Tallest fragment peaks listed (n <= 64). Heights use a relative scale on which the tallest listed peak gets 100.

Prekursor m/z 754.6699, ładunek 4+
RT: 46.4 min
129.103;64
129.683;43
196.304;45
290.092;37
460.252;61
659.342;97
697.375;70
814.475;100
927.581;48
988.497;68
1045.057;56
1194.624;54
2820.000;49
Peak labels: 814.475 (y7) | 927.581 (y8) | 988.497 (b17²⁺) | 659.342 (b17³⁺) | 1045.057 (b18²⁺) | 1194.624 (b21²⁺)
Ranking: {"VSSTIRVDHEKLDHLMNLIGELIINR": "low"}
Measured neutral mass: 3014.650 Da

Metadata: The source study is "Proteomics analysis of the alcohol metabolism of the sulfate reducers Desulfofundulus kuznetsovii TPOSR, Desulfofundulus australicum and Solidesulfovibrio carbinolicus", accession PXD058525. Experimental condition: material: cells; genotype: wild type; treatment: electron donor: ethanol; dose: 20 mM; medium: sulfate basal medium with cobalt and vitamin B12; time: mid-exponential phase. The digesting enzyme was trypsin. Fragmentation was carried out by HCD, with Orbitrap Exploris 480 as the instrument.